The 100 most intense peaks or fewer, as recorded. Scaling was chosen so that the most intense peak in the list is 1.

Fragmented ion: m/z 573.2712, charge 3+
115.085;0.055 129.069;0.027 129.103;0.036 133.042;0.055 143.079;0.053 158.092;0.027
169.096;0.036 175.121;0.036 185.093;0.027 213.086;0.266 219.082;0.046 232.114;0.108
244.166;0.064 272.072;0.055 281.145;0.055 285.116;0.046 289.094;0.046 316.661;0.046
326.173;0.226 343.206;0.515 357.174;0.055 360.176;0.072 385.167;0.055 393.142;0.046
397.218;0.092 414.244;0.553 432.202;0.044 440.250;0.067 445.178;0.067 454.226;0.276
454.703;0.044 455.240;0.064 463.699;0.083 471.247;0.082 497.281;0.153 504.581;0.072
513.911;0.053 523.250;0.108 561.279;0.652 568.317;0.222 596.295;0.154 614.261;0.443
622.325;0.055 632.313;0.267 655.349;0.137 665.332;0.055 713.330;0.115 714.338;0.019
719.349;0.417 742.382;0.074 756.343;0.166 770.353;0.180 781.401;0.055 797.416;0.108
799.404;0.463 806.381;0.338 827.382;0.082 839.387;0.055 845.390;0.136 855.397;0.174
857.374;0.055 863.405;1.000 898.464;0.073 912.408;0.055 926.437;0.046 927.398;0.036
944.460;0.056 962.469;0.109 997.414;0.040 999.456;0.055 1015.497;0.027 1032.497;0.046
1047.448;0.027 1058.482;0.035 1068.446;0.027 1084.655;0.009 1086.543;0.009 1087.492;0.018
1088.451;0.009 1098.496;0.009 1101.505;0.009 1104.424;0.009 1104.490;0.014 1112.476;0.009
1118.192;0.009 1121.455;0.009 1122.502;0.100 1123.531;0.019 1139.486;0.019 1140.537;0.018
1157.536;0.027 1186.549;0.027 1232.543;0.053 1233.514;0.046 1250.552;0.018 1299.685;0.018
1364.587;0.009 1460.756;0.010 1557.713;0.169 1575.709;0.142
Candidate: AAPDLQC(cam)VGSSAM(ox)APAR
Match probability: 99%
Next best: none in contention
Modified residues: carbamidomethylation on C7 and oxidation on M13
Calculated monoisotopic mass: 1716.7923 Da
Error: -0.3 ppm
Bonds covered: 12 of 16
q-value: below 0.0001
Precursor neutral mass: 1716.792 Da
Order taken from the database: P3-L5, P15-A16
Annotated peaks: y1 (175.121), y3 (343.206), y4 (414.244), y5 (561.279), y5++ (281.145), y6 (632.313), y6++ (316.661), y7 (719.349), y7++ (360.176), y8 (806.381), y9 (863.405), y9++ (432.202), y10 (962.469), y11 (1122.502), y12 (1250.552), y15 (1575.709), b2 (143.079), b6 (596.295), b7 (756.343), b8 (855.397), b9 (912.408), b10 (999.456), b12 (1157.536), y1-NH3 (158.092), y4-NH3 (397.218), y5-CH4SO (497.281), y6-CH4SO (568.317), y7-CH4SO (655.349), y8-CH4SO (742.382), y9-CH4SO (799.404), y9-H2O (845.390), y10-CH4SO (898.464), y10-H2O (944.460), y11-H2O (1104.490), y12-H2O (1232.543), y12-NH3 (1233.514), y15-H2O (1557.713), a2 (115.085), AP internal (169.096), PD-CO internal (185.093), PD internal (213.086), QC(cam) internal (289.094), DLQ internal (357.174), SSAM(ox) internal (393.142), PDLQ internal (454.226), PDLQC(cam) internal (614.261), PDLQC(cam)V internal (713.330), imm. C(cam) (133.042), PDLQC(cam)V internal M+1 (714.338)

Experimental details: Sample organism: Sus scrofa domesticus. Experimental condition: material: spermatozoa. Protein digestion was performed with trypsin. Data acquired on TripleTOF 5600.